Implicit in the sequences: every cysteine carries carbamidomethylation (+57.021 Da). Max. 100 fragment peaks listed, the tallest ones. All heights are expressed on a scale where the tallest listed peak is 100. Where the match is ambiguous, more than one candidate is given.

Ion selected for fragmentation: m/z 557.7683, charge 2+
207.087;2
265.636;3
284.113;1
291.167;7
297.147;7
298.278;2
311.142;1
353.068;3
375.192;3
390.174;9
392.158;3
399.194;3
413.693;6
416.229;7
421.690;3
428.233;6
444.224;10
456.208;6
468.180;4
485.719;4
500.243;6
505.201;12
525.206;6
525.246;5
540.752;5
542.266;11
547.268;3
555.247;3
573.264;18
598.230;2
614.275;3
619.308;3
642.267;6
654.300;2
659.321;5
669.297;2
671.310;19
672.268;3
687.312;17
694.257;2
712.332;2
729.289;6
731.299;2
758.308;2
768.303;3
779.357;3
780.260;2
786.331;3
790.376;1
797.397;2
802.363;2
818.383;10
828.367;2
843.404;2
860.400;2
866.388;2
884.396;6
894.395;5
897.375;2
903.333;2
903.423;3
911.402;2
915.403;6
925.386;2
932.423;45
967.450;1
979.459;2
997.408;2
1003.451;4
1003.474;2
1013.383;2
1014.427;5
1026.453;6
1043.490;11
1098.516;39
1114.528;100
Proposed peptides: no confident match
Precursor neutral mass: 1113.522 Da

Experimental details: The sample derives from Homo sapiens. The proteins were cleaved with trypsin. MS used: timsTOF Pro. Peaks come from MaxQuant's processed lists, in which most multiply charged fragments are given as 1+.